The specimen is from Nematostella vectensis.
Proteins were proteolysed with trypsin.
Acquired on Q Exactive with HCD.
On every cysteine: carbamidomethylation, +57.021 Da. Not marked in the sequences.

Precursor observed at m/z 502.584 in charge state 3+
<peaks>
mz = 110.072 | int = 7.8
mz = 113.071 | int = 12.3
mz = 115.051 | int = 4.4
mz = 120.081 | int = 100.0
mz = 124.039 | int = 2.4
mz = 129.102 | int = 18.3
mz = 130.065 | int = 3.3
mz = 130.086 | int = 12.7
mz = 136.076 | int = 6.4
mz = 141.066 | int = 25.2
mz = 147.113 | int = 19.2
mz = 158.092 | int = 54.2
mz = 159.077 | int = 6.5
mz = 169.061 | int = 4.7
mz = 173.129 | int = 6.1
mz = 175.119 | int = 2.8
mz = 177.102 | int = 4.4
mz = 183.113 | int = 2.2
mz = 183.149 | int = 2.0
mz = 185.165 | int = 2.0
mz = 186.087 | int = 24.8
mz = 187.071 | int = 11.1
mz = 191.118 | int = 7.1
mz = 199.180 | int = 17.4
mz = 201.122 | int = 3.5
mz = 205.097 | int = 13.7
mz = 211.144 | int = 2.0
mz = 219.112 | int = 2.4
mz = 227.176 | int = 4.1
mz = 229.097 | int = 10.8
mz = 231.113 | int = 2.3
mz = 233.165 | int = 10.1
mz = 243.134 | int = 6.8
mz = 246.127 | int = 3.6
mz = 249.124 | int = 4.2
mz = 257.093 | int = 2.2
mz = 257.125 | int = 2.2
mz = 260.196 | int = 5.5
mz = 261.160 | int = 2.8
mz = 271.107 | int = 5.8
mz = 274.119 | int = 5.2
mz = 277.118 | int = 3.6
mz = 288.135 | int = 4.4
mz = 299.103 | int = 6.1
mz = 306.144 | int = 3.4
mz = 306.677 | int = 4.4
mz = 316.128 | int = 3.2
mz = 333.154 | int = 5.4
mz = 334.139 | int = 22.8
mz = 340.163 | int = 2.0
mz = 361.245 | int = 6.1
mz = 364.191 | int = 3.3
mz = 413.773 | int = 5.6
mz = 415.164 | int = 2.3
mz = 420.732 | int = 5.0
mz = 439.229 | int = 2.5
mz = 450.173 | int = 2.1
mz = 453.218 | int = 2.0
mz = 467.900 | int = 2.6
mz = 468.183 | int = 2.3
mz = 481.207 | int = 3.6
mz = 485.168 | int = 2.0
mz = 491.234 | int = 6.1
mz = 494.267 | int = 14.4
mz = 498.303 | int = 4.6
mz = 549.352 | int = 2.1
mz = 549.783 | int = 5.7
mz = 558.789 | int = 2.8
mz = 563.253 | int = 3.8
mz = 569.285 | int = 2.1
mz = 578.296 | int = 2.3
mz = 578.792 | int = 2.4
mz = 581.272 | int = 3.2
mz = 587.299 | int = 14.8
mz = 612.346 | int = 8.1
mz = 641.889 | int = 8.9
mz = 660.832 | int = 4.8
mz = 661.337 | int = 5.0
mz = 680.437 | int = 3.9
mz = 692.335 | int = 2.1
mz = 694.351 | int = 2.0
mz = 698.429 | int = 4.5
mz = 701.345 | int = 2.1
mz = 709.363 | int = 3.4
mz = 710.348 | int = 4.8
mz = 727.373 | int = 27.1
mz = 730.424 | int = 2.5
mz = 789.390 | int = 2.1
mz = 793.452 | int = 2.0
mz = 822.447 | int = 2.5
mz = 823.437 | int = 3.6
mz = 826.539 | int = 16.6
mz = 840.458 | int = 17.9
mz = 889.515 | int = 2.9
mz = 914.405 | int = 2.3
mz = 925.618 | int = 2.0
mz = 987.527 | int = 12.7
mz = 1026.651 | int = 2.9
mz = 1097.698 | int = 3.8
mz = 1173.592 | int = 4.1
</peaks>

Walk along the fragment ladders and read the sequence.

Precursor (3+) at m/z 502.584: neutral mass 1504.730 Da.

y series | from C-terminus | start H2O + H+ (19.018):
y1 147.113: +128.095 = K
y2 260.196: +113.083 = L/I
y3 361.245: +101.049 = T
y4 498.303: +137.058 = H
y5 612.346: +114.043 = N
y6 727.373: +115.027 = D
y7 840.458: +113.085 = L/I
y8 987.527: +147.069 = F
y? 1173.592: +186.065 = possibly W, or A + D, or E + G
From the end of the y ladder to the whole peptide (MH+): 332.15 = a stretch that the mass alone does not identify

Beginning at a proton (1.007), read the b ions from the N-terminus:
b2 186.087: +185.080 = possibly A + N, or G + Q
b3 333.154: +147.067 = F

These steps get as far as [185.080]F[186.065]FLDNHTLK, leaving the gaps open. I and L are not distinguished.

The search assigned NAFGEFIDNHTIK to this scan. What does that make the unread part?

185.080: NA, 185.080 by calculation
186.065: GE, 186.064 by calculation
The peptide's calculated mass is 1504.731 Da.

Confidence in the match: 0.99
Marked peaks: 147.113 [y1] | 260.196 [y2] | 361.245 [y3] | 498.303 [y4] | 612.346 [y5] | 306.677 [y5^2+] | 727.373 [y6] | 364.191 [y6^2+] | 840.458 [y7] | 420.732 [y7^2+] | 987.527 [y8] | 494.267 [y8^2+] | 558.789 [y9^2+] | 1173.592 [y10] | 587.299 [y10^2+] | 660.832 [y11^2+] | 186.087 [b2] | 333.154 [b3] | 129.102 [y1-H2O] | 130.086 [y1-NH3] | 709.363 [y6-H2O] | 710.348 [y6-NH3] | 822.447 [y7-H2O] | 823.437 [y7-NH3] | 549.783 [y9-H2O^2+] | 578.296 [y10-H2O^2+] | 578.792 [y10-NH3^2+] | 169.061 [b2-NH3] | 316.128 [b3-NH3] | 158.092 [a2] | 159.077 [int. GE-CO] | 177.102 [int. FG-CO] | 187.071 [int. GE] | 191.118 [int. AF-CO] | 205.097 [int. FG] | 219.112 [int. AF] | 233.165 [int. FI-CO] | 249.124 [int. EF-CO] | 261.160 [int. FI] | 277.118 [int. EF] | 334.139 [int. FGE] | 468.183 [int. DNHT] | 481.207 [int. FGEF] | 110.072 [imm. H] | 120.081 [imm. F] | 661.337 [y11^2+ M+1]